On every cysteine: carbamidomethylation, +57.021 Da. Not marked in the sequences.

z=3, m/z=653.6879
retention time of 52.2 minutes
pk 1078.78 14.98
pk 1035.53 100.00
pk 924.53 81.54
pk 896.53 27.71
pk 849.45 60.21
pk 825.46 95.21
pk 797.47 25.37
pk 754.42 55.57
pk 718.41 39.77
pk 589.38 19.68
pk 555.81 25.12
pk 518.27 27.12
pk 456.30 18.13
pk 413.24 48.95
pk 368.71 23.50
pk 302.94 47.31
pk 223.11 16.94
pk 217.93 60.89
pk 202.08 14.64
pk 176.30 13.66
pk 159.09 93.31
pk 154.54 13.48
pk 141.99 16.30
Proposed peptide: SRVLPSNAVWMENSKLK [0.90]
PTMs: none; Calculated mass: 1958.0408 Da; Error: +0.6 ppm; Bond coverage: 7 of 16; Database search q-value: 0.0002; Species: Homo sapiens
Ion assignments:
| m/z | ion |
|---|---|
| 159.09 | imm W |
| 202.08 | SN internal |
| 368.71 | b7-18(2+) |
| 413.24 | b8(2+) |
| 456.30 | b4 |
| 518.27 | y8(2+) |
| 555.81 | b10(2+) |
| 589.38 | y5 |
| 718.41 | y6 |
| 754.42 | b7 |
| 797.47 | a8 |
| 825.46 | b8 |
| 849.45 | y7 |
| 896.53 | a9 |
| 924.53 | b9 |
| 1035.53 | y8 |

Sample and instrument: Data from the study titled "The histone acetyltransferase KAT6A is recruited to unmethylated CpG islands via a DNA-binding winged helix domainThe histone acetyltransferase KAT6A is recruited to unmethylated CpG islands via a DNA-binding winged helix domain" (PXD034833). Organism(s): Homo sapiens. Digestion was done with trypsin. Instrument: Q Exactive HF; fragmentation: HCD.